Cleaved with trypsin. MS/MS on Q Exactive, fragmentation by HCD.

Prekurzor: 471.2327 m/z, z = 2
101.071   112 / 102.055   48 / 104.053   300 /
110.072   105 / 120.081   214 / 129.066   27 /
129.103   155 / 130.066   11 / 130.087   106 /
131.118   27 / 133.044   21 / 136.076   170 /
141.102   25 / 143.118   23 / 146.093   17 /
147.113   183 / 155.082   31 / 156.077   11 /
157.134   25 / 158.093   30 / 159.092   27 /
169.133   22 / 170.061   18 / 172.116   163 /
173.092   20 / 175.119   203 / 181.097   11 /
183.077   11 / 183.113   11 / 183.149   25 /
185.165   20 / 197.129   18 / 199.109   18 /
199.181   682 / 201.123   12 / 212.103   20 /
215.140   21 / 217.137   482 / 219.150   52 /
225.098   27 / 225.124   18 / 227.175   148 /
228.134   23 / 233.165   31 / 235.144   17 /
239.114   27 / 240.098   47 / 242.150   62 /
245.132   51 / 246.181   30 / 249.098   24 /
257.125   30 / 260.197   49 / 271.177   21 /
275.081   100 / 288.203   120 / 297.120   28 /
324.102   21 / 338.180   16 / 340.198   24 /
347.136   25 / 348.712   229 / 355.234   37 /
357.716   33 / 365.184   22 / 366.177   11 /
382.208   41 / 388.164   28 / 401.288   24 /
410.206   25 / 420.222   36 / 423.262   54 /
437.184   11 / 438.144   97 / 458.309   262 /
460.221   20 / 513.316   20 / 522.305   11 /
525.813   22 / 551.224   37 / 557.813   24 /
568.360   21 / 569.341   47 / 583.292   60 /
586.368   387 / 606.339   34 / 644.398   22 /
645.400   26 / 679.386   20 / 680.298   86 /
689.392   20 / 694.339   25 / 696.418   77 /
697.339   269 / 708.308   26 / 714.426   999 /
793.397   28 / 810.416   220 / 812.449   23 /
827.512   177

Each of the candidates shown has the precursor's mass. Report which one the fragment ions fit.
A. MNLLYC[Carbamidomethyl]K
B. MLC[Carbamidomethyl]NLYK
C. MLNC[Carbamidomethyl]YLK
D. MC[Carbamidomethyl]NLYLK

Answer: C, MLNC[Carbamidomethyl]YLK.

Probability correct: 99%
Ions assigned:
104.05 → immonium M
129.10 → y1-18
130.09 → y1-17
133.04 → immonium C(cam)
136.08 → immonium Y
147.11 → y1
217.14 → a2
245.13 → b2
260.20 → y2
388.16 → internal-LNC[Carbamidomethyl]
423.26 → y3
437.18 → internal-C[Carbamidomethyl]YL
438.14 → internal-NC[Carbamidomethyl]Y
583.29 → y4
697.34 → y5
793.40 → y6-17
810.42 → y6